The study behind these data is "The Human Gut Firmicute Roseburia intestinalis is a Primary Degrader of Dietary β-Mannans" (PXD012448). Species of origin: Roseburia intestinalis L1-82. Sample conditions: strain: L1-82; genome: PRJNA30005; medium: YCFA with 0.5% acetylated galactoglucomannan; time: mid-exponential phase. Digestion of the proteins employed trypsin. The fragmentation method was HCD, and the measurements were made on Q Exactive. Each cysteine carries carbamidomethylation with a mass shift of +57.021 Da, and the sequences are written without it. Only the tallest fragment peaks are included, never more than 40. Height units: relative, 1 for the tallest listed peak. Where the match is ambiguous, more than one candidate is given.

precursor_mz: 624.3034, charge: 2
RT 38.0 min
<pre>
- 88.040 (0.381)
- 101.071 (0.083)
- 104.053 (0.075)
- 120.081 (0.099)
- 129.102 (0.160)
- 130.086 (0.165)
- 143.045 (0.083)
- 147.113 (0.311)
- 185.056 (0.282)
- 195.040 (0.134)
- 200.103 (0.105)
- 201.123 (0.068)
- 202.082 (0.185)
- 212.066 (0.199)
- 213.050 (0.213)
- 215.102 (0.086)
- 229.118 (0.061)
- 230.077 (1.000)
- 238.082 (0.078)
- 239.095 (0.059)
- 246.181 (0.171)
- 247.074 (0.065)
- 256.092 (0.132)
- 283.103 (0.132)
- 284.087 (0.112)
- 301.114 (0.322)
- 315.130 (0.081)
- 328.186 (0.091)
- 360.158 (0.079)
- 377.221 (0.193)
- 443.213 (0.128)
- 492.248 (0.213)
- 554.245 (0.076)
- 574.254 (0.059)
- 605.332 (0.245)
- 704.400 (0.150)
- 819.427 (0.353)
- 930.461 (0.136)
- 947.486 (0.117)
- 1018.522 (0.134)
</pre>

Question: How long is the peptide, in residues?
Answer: 11 amino acid residues.

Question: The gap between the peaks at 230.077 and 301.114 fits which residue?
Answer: Observed 71.037, residue mass 71.037, matched to alanine (A).

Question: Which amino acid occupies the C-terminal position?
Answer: Lysine, written K.

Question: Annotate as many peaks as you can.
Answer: a(1) (88.040); immonium Q (101.071); immonium M (104.053); y(1)-H2O (129.102); y(1)-NH3 (130.086); y(1) (147.113); int AQ (200.103); int LD-CO (201.123); a(2) (202.082); b(2)-H2O (212.066); b(2)-NH3 (213.050); int DV (215.102); int LD (229.118); b(2) (230.077); y(2) (246.181); int DM (247.074); b(3)-H2O (283.103); b(3)-NH3 (284.087); b(3) (301.114); int AQD (315.130); int DVL (328.186); int LDM (360.158); y(3) (377.221); int DVLD (443.213); y(4) (492.248); y(5) (605.332); y(6) (704.400); y(7) (819.427); y(8)-NH3 (930.461); y(8) (947.486); y(9) (1018.522)

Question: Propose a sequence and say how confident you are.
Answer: DNAQDVLDMVK
Chance of being right: 0.99
Other candidates: none in contention

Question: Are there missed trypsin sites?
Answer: No missed cleavages.

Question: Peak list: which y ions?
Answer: y1, y2, y3, y4, y5, y6, y7, y8 and y9.